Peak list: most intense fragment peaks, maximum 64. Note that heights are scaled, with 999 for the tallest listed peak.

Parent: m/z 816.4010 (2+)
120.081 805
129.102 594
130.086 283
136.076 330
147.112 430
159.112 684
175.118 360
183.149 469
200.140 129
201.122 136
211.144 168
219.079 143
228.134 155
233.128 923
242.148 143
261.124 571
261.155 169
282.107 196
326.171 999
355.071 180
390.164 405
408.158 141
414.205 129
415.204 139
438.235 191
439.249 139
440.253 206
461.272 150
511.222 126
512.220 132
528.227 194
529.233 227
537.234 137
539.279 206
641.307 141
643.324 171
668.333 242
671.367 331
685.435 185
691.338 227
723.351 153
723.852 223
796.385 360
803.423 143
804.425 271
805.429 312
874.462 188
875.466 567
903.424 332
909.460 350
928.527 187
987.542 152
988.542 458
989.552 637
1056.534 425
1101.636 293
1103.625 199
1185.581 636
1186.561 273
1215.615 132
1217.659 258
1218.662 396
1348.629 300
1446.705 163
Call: SVPYEFLQETFGSK 0.99
Elemental formula: C76H110N16O24 | Monoisotopic mass: 1630.7879 Da | Precursor error: -0.3 ppm | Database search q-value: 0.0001
Peaks accounted for:
120.081 805 Imm-F
129.102 594 y1-H2O
130.086 283 y1-NH3
136.076 330 Imm-Y
147.112 430 y1
159.112 684 a2
175.118 360 ?
183.149 469 ?
200.140 129 ?
201.122 136 ?
211.144 168 ?
219.079 143 ?
228.134 155 ?
233.128 923 ?
242.148 143 ?
261.124 571 ?
261.155 169 ?
282.107 196 ?
326.171 999 ?
355.071 180 ?
390.164 405 int(PYE)
408.158 141 ?
414.205 129 ?
415.204 139 ?
438.235 191 y4
439.249 139 ?
440.253 206 ?
461.272 150 ?
511.222 126 ?
512.220 132 ?
528.227 194 ?
529.233 227 ?
537.234 137 int(PYEF)
539.279 206 y5
641.307 141 ?
643.324 171 ?
668.333 242 y6
671.367 331 ?
685.435 185 ?
691.338 227 ?
723.351 153 y12^2
723.852 223 y12^2+i
796.385 360 y7
803.423 143 ?
804.425 271 ?
805.429 312 ?
874.462 188 ?
875.466 567 ?
903.424 332 ?
909.460 350 y8
928.527 187 ?
987.542 152 ?
988.542 458 ?
989.552 637 ?
1056.534 425 y9
1101.636 293 ?
1103.625 199 ?
1185.581 636 y10
1186.561 273 ?
1215.615 132 ?
1217.659 258 ?
1218.662 396 ?
1348.629 300 y11
1446.705 163 ?

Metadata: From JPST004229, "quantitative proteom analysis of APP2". organism=Arabidopsis thaliana. Protease for the digest: trypsin. Precursors were fragmented using HCD; instrument: Orbitrap Exploris 480.